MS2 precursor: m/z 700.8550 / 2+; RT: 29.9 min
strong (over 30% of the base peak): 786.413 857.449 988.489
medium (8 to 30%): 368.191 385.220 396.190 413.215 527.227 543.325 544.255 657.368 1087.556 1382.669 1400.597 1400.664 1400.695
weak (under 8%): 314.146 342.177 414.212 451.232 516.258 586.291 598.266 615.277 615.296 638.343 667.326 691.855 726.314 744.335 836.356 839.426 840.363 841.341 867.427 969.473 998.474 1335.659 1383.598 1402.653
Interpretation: AGANVMAENPTLGR
Estimated probability: 90%
Elemental formula: C57H97N19O20S; Monoisotopic mass: 1399.6878 Da; Precursor error: +5.5 ppm; Intensity explained: 78%; Bond coverage: 6 of 13; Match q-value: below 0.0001; Neutral mass: 1399.695 Da; Stretches of unproven order: A1-N4, P10-R14
Ion assignments: b4 (314.146) | internal-GANV (342.177) | a5 (385.220) | b5-17 (396.190) | b5 (413.215) | a6 (516.258) | b6-17 (527.227) | y5 (543.325) | b6 (544.255) | b7-17 (598.266) | b7 (615.296) | y6 (657.368) | b8 (744.335) | y7 (786.413) | b9-18 (840.363) | y8 (857.449) | y9 (988.489) | y10 (1087.556) | precursor (1400.695)

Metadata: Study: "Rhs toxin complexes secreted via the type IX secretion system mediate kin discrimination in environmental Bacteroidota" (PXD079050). Source organism: Chryseobacterium nematophagum. Protease for the digest: trypsin. Spectra from timsTOF HT.